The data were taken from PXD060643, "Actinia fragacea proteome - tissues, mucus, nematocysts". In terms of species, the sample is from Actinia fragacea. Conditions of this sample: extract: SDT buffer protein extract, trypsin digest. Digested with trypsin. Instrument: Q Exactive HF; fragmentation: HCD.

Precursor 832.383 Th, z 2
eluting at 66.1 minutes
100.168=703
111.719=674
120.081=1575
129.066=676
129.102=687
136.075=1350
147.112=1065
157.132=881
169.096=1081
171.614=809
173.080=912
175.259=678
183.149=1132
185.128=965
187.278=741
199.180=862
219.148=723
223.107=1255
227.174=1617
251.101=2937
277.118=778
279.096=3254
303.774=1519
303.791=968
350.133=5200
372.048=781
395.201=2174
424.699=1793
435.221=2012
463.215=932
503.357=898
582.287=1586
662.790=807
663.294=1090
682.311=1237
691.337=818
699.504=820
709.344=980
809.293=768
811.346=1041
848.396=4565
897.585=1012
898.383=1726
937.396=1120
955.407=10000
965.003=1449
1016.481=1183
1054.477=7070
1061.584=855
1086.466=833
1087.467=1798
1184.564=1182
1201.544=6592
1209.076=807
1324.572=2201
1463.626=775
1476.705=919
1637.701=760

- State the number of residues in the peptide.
  A total of 15 residues.

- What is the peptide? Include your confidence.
  1. N[Deamidated]YALFVGSEATDYGR, 98%

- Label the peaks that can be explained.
  120.081: Imm-F, 136.075: Imm-Y, 157.132: int. AL-CO, 185.128: int. AL, 251.101: a2, 279.096: b2, 350.133: b3, 395.201: y3, 435.221: a4, 463.215: b4, 682.311: y6, 691.337: b6-H2O, 709.344: b6, 811.346: y7, 898.383: y8, 937.396: y9-H2O, 955.407: y9, 1054.477: y10, 1201.544: y11

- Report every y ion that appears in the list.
  y3, y6, y7, y8, y9, y10 and y11.

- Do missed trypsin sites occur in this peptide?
  No site was missed.

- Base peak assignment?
  You are looking at y9 at m/z 955.407, which corresponds to the last 9 residues (GSEATDYGR), charge 1+.